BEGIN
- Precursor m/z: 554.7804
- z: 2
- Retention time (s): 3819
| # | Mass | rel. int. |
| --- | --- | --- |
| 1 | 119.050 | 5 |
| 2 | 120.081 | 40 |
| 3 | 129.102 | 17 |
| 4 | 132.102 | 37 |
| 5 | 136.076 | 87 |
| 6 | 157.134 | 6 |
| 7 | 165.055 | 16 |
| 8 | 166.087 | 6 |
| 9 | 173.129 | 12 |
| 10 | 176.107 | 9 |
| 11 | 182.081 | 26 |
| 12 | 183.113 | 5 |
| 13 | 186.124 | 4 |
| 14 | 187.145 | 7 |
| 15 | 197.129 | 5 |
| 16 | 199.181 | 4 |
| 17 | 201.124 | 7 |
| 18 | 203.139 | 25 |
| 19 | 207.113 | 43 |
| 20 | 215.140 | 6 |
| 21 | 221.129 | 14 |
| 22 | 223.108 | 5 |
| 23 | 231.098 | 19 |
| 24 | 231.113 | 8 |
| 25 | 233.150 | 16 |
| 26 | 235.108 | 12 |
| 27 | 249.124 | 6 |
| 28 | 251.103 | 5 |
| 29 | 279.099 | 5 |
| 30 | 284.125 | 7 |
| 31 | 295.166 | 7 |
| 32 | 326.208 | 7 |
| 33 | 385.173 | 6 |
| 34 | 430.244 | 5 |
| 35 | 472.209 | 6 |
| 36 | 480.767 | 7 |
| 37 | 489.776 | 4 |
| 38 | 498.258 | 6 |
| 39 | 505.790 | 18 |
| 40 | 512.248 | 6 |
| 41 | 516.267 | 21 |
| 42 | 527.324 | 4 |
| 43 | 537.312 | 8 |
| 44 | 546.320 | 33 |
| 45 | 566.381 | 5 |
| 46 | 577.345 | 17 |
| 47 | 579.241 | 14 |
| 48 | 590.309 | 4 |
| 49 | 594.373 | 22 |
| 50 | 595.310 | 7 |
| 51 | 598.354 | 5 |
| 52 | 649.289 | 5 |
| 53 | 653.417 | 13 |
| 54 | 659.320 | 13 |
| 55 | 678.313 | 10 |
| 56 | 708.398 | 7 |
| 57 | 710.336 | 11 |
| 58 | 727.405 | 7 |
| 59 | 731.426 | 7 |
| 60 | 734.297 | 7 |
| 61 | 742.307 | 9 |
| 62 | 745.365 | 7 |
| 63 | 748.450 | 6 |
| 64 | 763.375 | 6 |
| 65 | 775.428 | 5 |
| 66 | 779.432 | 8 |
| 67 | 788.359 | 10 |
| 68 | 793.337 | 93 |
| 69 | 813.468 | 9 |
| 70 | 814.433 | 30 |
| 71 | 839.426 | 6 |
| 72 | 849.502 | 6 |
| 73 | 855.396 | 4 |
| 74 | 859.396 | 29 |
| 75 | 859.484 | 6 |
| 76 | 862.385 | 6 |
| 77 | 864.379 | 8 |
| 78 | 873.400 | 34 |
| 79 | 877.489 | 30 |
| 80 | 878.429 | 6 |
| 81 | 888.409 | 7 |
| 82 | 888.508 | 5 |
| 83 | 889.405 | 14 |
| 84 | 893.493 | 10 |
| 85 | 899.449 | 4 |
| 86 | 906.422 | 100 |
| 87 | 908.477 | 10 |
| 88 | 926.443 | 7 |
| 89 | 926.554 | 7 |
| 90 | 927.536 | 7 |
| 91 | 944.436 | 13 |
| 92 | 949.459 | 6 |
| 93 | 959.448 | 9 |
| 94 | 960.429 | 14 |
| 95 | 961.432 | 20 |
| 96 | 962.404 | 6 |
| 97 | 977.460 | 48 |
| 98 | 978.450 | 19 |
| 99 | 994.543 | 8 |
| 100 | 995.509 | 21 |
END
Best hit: KEYQEDLAL
Conf.: 99%
Close rivals: none close
Modifications: none | Matched intensity: 31% | From protein: RanBP-type and C3HC4-type zinc finger-containing protein 1 (RBCK1, Q9BYM8) | Precursor neutral mass: 1107.546 Da | Order taken from the database: K1-E5
Peak identities:
* 906.42 = b7
* 793.34 = b6
* 136.08 = imm. Y
* 977.46 = b8
* 132.10 = y1
* 203.14 = y2
* 960.43 = b8-NH3
* 678.31 = b5
* 959.45 = b8-H2O
* 888.41 = b7-H2O
* 949.46 = a8
* 878.43 = a7

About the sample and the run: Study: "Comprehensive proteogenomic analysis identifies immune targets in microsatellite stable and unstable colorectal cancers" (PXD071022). Sample organism: Homo sapiens. The experiment did not involve protease digestion of the sample. Spectra from Orbitrap Ascend.